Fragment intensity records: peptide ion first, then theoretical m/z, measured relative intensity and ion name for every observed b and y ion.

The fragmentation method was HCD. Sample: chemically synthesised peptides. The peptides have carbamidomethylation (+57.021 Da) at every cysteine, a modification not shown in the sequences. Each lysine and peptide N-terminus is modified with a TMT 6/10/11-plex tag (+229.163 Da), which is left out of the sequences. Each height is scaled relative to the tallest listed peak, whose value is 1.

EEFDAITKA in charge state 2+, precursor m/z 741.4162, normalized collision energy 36
```text
m/z: 359.213 Int.: 0.34 b1
m/z: 447.313 Int.: 0.18 y2
m/z: 488.255 Int.: 0.29 b2
m/z: 548.361 Int.: 0.42 y3
m/z: 635.324 Int.: 0.13 b3
m/z: 661.445 Int.: 0.15 y4
m/z: 696.892 Int.: 0.16 b8^2
m/z: 732.482 Int.: 0.43 y5
m/z: 750.351 Int.: 1.00 b4
m/z: 821.388 Int.: 0.54 b5
m/z: 847.509 Int.: 0.14 y6
m/z: 934.472 Int.: 0.37 b6
m/z: 994.577 Int.: 0.20 y7
m/z: 1035.520 Int.: 0.15 b7
m/z: 1123.620 Int.: 0.18 y8
```

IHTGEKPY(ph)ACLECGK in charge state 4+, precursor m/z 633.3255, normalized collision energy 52
```text
m/z: 217.152 Int.: 0.02 y2^2
m/z: 240.660 Int.: 0.25 b2^2
m/z: 291.184 Int.: 0.11 b3^2
m/z: 297.168 Int.: 0.03 y3^2
m/z: 319.695 Int.: 0.12 b4^2
m/z: 343.254 Int.: 0.89 b1
m/z: 375.566 Int.: 0.14 b6^3
m/z: 376.276 Int.: 0.49 y1
m/z: 384.216 Int.: 0.13 b5^2
m/z: 407.917 Int.: 0.03 b7^3
m/z: 433.297 Int.: 1.00 y2
m/z: 480.313 Int.: 0.49 b2
m/z: 488.927 Int.: 0.02 b8^3
m/z: 562.845 Int.: 0.35 b6^2
m/z: 581.361 Int.: 0.08 b3
m/z: 593.328 Int.: 0.56 y3
m/z: 611.371 Int.: 0.03 b7^2
m/z: 638.382 Int.: 0.08 b4
m/z: 722.370 Int.: 0.14 y4
m/z: 732.886 Int.: 0.02 b8^2
m/z: 767.425 Int.: 0.17 b5
m/z: 835.455 Int.: 0.02 y5
```

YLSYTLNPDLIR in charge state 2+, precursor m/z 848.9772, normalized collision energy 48
```text
m/z: 175.119 Int.: 1.00 y1
m/z: 288.203 Int.: 0.09 y2
m/z: 393.234 Int.: 0.90 b1
m/z: 401.287 Int.: 0.77 y3
m/z: 506.318 Int.: 0.35 b2
m/z: 593.350 Int.: 0.50 b3
m/z: 613.367 Int.: 0.13 y5
m/z: 756.413 Int.: 0.32 b4
m/z: 840.494 Int.: 0.08 y7
m/z: 857.461 Int.: 0.32 b5
m/z: 1084.588 Int.: 0.08 b7
```